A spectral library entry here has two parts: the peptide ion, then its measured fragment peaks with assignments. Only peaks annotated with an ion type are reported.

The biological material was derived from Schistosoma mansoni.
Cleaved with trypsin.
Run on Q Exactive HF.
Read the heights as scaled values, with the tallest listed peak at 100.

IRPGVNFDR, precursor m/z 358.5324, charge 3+
```text
86.097/53 immonium L/I
87.056/20 immonium N
112.087/8 immonium R-NH3
120.081/28 immonium F
127.086/2 b_2-NH3++
155.081/10 int(PG)
157.108/3 y_1-H2O+
158.092/7 y_1-NH3+
175.119/58 y_1+
253.165/66 b_2-NH3+
270.192/23 b_2+
273.119/8 y_2-NH3+
290.145/22 y_2+
311.181/7 int(RPG)
368.192/5 int(PGVN)
396.271/13 a_4+
420.187/2 y_3-NH3+
424.266/100 b_4+
437.213/36 y_3+
495.339/50 a_5+
523.334/28 b_5+
534.230/45 y_4-NH3+
551.256/48 y_4+
609.385/2 a_6+
633.298/5 y_5-NH3+
637.377/8 b_6+
650.328/2 y_5+
690.320/13 y_6-NH3+
707.348/10 y_6+
787.373/2 y_7-NH3+
943.471/8 y_8-NH3+
```
Assignment confidence: confident